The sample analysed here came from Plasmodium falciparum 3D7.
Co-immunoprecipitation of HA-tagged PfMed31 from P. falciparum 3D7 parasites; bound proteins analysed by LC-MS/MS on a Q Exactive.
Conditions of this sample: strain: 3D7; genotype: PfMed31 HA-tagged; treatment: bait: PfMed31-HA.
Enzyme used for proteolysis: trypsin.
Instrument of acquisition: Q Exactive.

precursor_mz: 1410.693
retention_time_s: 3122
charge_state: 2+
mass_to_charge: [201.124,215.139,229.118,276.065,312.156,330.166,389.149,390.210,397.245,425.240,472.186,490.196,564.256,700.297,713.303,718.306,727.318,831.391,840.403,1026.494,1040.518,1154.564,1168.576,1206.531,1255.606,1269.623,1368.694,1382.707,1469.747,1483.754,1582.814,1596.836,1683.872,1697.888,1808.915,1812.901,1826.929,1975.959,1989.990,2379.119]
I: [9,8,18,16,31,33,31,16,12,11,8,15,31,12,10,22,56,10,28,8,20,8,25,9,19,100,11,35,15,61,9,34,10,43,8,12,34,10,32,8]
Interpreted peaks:
y3 +NTR: 390.210
y4 +C[+71.0371]: 564.256
y5 +Y: 727.318
y6 +I: 840.403
y8 +SI: 1040.518
y9 +Q: 1168.576
y10 +T: 1269.623
y11 +I: 1382.707
y12 +T: 1483.754
y13 +L: 1596.836
y14 +T: 1697.888
y15 +E: 1826.929
y16 +Y: 1989.990
b2 +LD: 229.118
b3 +T: 330.166
b6 +LC[+57.0215]D: 718.306
b7 +L: 831.391
y15-H2O: 1808.915
b3-H2O: 312.156
b4-H2O: 425.240
b6-H2O: 700.297
b10-H2O: 1206.531
a2: 201.124
internal-TL: 215.139
internal-C[+57.0215]D: 276.065
internal-LC[+57.0215]D: 389.149
internal-DTLC[+57.0215]: 490.196
Candidate: LDTLC[+57.0215]DLYETLTITQSIIYC[+71.0371]NTR, probability 0.90
Molecular formula: C122H198N30O42S2
Theoretical neutral mass: 2819.3721 Da
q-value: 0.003
Taxon: Plasmodium falciparum
Order not fixed by the main ion series: L1-D2, L4-D6, S16-I17, N21-R23